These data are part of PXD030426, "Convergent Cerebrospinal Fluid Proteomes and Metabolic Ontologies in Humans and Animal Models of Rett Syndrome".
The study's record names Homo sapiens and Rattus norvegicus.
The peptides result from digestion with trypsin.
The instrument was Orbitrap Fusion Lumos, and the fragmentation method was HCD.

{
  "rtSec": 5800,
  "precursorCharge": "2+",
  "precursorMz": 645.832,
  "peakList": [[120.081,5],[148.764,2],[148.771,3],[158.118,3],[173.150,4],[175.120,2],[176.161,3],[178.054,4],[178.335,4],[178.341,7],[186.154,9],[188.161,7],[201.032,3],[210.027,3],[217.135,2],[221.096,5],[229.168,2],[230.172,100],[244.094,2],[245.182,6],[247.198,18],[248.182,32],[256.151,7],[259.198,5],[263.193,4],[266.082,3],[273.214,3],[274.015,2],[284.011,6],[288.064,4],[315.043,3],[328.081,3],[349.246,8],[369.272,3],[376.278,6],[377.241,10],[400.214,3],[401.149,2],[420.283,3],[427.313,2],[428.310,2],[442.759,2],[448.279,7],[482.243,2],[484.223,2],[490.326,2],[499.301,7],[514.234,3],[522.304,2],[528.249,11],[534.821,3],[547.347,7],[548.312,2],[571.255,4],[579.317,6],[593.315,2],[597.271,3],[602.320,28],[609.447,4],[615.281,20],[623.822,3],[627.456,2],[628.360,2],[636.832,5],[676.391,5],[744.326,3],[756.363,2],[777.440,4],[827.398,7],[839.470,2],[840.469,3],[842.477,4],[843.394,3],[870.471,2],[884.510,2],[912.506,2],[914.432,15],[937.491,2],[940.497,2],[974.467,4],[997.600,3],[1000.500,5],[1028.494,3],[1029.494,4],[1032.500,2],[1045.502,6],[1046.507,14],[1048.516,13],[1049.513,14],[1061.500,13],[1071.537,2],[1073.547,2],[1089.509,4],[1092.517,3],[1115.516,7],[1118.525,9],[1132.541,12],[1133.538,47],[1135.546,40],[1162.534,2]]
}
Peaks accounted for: nothing assigned
Proposed peptides: unassigned
Observed mass: 1289.649 Da